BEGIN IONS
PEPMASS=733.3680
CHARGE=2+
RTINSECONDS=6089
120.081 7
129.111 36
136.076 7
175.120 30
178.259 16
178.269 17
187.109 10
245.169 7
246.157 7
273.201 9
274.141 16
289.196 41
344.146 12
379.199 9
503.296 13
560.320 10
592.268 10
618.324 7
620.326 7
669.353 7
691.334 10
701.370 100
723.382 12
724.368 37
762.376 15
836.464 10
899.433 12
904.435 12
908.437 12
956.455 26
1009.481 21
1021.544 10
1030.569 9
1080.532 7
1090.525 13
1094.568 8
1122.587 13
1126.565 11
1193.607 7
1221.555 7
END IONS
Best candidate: EPLGLGHAVWC[+57.0215]AR (confidence 0.90)
PTMs: carbamidomethylation on C11
Formula: C65H100N20O17S
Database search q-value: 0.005
Protein match: UTP--glucose-1-phosphate uridylyltransferase (exoN, Q2K4B9)
Termini: one end was not made by the enzyme
Annotation: 175.12 [y1], 246.16 [y2], 379.20 [b4-H2O], 592.27 [y4], 620.33 [y11^2], 691.33 [y5], 724.37 [parent-H2O^2], 762.38 [y6], 899.43 [y7], 956.46 [y8], 1126.57 [y10]

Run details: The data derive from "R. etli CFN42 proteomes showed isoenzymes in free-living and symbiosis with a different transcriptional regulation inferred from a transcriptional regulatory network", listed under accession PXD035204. The sample was obtained from Rhizobium etli CFN 42. Conditions of this sample: strain: CFN42; material: bacteroids from root nodules; setting: symbiosis with Phaseolus vulgaris; time: 18 days post-inoculation. Peptides were produced with trypsin as the protease. The instrument was LTQ, and the fragmentation method was HCD.